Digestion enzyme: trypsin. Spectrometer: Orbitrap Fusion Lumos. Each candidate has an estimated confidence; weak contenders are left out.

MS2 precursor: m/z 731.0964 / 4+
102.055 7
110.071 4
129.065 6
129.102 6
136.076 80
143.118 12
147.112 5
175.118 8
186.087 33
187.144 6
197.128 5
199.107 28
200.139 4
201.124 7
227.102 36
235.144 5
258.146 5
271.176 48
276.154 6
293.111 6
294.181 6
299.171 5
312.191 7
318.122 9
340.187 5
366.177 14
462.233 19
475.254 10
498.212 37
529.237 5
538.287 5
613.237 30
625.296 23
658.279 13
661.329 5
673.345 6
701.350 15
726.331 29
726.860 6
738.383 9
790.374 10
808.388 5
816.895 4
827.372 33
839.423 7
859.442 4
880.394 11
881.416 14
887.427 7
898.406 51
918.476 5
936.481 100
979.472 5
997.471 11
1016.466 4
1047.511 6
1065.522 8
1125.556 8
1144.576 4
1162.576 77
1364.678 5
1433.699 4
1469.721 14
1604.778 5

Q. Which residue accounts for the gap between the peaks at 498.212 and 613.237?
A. That is a gap of 115.025, so it matches aspartate (D) (residue mass 115.027).

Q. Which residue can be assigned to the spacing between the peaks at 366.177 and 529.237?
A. Here the gap is 163.060, a match for tyrosine (Y) with its residue mass of 163.063.

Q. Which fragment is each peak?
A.
| m/z | ion |
|---|---|
| 136.076 | imm. Y |
| 898.406 | y7 |
| 498.212 | y3 |
| 227.102 | internal PE |
| 827.372 | y6 |
| 613.237 | y4 |
| 199.107 | internal PE-CO |
| 881.416 | b15²⁺ |
| 1469.721 | b13 |
| 366.177 | b3 |
| 658.279 | b5 |
| 880.394 | y7-H2O |
| 997.471 | y8 |
| 318.122 | y2-NH3 |
| 175.118 | y1 |
| 1125.556 | b9 |
| 102.055 | imm. E |
| 201.124 | a2 |
| 293.111 | internal YE |
| 726.860 | b13-NH3²⁺ |
| 258.146 | internal EK |
| 808.388 | b14-NH3²⁺ |
| 340.187 | internal PEL |
| 1364.678 | b12-H2O |
| 529.237 | b4 |
| 979.472 | y8-H2O |
| 110.071 | imm. H |
| 816.895 | b14²⁺ |

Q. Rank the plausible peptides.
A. LDHYEKPELSLGSYEYVATLDYC(cam)R [very strong]

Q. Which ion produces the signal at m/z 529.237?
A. The ion b4 gives the peak at m/z 529.237; it corresponds to the first 4 residues (LDHY), charge 1+.

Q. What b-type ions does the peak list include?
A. b3, b4, b5, b9, b13, b14 and b15.

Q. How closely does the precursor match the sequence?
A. The computed m/z is 731.0970; the error is therefore -0.8 ppm.

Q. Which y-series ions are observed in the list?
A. y1, y3, y4, y6, y7 and y8.